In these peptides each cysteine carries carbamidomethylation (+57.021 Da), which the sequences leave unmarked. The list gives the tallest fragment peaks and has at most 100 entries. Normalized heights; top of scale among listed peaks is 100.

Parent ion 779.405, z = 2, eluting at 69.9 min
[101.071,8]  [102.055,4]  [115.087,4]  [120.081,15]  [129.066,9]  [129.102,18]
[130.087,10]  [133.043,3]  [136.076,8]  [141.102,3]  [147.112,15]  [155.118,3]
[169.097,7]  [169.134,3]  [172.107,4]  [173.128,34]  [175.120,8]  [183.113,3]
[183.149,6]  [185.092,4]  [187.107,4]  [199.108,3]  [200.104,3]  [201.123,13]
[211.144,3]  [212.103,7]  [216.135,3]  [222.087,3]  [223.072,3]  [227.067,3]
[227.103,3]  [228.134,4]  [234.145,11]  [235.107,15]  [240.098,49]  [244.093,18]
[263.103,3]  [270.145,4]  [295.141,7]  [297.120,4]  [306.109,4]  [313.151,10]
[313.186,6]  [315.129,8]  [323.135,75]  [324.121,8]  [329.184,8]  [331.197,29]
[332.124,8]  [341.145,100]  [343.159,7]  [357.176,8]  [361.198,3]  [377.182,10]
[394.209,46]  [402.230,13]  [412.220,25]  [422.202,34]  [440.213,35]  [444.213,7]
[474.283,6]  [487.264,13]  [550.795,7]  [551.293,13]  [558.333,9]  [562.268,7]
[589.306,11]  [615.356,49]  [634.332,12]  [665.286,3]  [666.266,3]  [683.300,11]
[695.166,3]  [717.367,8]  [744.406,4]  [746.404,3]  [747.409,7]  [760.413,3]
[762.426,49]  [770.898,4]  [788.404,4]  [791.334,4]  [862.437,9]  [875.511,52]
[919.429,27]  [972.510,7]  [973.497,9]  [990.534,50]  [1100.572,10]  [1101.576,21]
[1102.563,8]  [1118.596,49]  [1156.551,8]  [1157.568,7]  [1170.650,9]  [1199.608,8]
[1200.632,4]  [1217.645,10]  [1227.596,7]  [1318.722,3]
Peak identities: 147.11 (y1), 234.15 (y2), 331.20 (y3), 402.23 (y4), 558.33 (y5), 615.36 (y6), 762.43 (y7), 875.51 (y8), 990.53 (y9), 1118.60 (y10), 1217.65 (y11), 1318.72 (y12), 240.10 (b2), 341.15 (b3), 440.21 (b4), 683.30 (b6), 1227.60 (b11), 129.10 (y1-H2O), 130.09 (y1-NH3), 216.14 (y2-H2O), 313.19 (y3-H2O), 744.41 (y7-H2O), 973.50 (y9-NH3), 487.26 (y9-NH3^2), 1100.57 (y10-H2O), 1101.58 (y10-NH3), 550.80 (y10-H2O^2), 551.29 (y10-NH3^2), 1200.63 (y11-NH3), 222.09 (b2-H2O), 223.07 (b2-NH3), 323.14 (b3-H2O), 324.12 (b3-NH3), 422.20 (b4-H2O), 665.29 (b6-H2O), 666.27 (b6-NH3), 212.10 (a2), 313.15 (a3), 412.22 (a4), 1199.61 (a11), 770.90 (p-NH3^2), 141.10 (int AP-CO), 169.10 (int AP), 173.13 (int TV-CO), 183.11 (int TV-H2O), 185.09 (int PS), 201.12 (int TV), 228.13 (int VQ), 244.09 (int QD), 329.18 (int QTV), 343.16 (int VQD), 357.18 (int QDL), 361.20 (int FGR), 474.28 (int LFGR), 101.07 (immonium Q), 120.08 (immonium F)
Assignment: (-17.03)-QQTVQDLFGRAPSK
Confidence in the match: 0.99
Next best: none in contention
Modified residues: cyclisation to pyroglutamate on the N-terminus
Chemical formula: C68H108N20O22
Intensity explained: 75%
Bonds covered: 12 of 13
Protein: Stress-70 protein, mitochondrial (HSPA9, P38646)
Observed mass: 1556.795 Da
Order taken from the database: Q1-Q2

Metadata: The sample was sourced from Homo sapiens. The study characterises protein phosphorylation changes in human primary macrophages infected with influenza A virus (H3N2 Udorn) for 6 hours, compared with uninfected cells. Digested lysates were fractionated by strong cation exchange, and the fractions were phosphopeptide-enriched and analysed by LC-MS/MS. Conditions of this sample: material: primary macrophages; treatment: influenza A virus infection (H3N2 Udorn); time: 6 h; extract: phosphopeptide enrichment (iron affinity); method: Q Exactive positive DDA top10 HCD, 110 min gradient. Fragmentation = HCD.